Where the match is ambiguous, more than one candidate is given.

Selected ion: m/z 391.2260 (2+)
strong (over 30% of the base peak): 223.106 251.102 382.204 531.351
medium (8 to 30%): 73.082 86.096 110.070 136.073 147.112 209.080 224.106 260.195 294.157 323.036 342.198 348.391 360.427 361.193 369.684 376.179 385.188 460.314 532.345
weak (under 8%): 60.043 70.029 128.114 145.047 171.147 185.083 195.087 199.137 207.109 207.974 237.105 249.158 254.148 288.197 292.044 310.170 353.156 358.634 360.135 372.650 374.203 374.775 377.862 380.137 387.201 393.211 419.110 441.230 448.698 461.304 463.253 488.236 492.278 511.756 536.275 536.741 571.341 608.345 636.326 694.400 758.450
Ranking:
  SYLGTIK (85%)
Modifications: none
Formula: C36H60N8O11
Precursor mass error: -0.9 ppm
Bonds covered: 4 of 6
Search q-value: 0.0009
Precursor neutral mass: 780.437 Da
Order taken from the database: L3-T5
What each peak is:
- y1, 147.112
- y2, 260.195
- y5, 531.351
- y6, 694.400
- b2, 251.102
- a1, 60.043
- a2, 223.106
- immonium L/I, 86.096
- immonium Y, 136.073

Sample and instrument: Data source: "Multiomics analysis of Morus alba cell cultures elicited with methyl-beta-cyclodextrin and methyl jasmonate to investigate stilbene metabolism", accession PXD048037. Sample species: Morus alba. Experimental condition: material: suspension culture cells; extract: total protein, phenol extraction, tryptic digest. Digest: trypsin. The instrument was 6550 iFunnel Q-TOF LC/MS, and the fragmentation method was CID.